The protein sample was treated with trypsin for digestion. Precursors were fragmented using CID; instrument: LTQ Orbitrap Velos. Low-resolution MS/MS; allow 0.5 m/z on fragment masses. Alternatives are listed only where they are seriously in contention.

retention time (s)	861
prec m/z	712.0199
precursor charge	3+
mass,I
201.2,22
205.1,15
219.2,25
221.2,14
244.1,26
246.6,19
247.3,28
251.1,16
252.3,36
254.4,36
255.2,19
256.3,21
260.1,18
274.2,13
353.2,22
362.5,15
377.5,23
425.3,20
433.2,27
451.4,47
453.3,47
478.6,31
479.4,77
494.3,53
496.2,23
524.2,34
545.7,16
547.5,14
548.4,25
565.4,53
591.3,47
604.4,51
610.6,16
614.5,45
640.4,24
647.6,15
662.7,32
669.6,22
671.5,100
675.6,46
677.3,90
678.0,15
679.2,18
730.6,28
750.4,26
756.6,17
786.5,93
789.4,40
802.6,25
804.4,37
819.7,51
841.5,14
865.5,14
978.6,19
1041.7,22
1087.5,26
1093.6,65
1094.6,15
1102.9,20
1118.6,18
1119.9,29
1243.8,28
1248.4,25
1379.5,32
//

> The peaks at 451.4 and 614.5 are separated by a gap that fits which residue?
The distance between the peaks is 163.1, which fits the residue mass of tyrosine (Y), 163.1.

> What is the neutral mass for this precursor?
Using (m/z − 1.00728) × 3, the mass is 2133.038 Da.

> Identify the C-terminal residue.
Lysine (K)

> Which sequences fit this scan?
- [+304.2054]-GGDGATQSDPASDGYK[+304.2054], secure

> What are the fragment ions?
{"451.4": "y1", "547.5": "b9 2+", "591.3": "b4", "614.5": "y2", "671.5": "y3", "786.5": "y4", "978.6": "b8", "1041.7": "y7", "1093.6": "b9", "1094.6": "b9 isotope"}

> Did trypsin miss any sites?
It has none.